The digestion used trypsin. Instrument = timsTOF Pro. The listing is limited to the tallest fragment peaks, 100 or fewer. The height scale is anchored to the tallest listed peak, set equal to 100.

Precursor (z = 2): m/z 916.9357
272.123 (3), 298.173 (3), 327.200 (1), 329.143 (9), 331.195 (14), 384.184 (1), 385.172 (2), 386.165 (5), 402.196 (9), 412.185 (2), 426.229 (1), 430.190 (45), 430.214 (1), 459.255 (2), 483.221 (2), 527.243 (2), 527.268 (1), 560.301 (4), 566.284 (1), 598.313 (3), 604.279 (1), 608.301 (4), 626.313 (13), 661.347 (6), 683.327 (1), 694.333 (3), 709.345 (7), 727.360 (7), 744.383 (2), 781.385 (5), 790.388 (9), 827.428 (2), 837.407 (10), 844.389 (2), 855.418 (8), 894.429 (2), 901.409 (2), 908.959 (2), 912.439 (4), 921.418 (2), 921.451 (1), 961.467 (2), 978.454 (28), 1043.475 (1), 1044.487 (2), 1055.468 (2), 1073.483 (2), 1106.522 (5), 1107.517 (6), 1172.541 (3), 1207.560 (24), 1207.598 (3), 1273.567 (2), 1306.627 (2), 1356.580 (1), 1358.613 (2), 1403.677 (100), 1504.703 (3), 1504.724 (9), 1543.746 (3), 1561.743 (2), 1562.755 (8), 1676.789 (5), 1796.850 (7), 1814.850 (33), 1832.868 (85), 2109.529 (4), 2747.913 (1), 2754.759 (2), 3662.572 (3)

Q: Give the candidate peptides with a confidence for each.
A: [Carbamidomethyl]-VDGTPVTQGMETTQPSK
Chance of being right: 0.90

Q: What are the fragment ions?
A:
b2	272.123
internal TPV	298.173
b3	329.143
y3	331.195
a4	402.196
b4-H2O	412.185
b4	430.190
y4	459.255
b5	527.243
y5	560.301
a6	598.313
y11 2+	604.279
b6-H2O	608.301
b6	626.313
y6	661.347
b7-H2O	709.345
b7	727.360
y15 2+	781.385
y7	790.388
a8	827.428
b8-H2O	837.407
b8	855.418
b9-H2O	894.429
b9	912.439
y9	978.454
b10	1043.475
y10	1106.522
y10 iso1	1107.517
b11	1172.541
y11	1207.560
b12	1273.567
y12	1306.627
y13	1403.677
y14	1504.724
y15-H2O	1543.746
y15	1561.743
y16	1676.789
parent	1832.868

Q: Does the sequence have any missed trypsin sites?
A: No missed cleavages.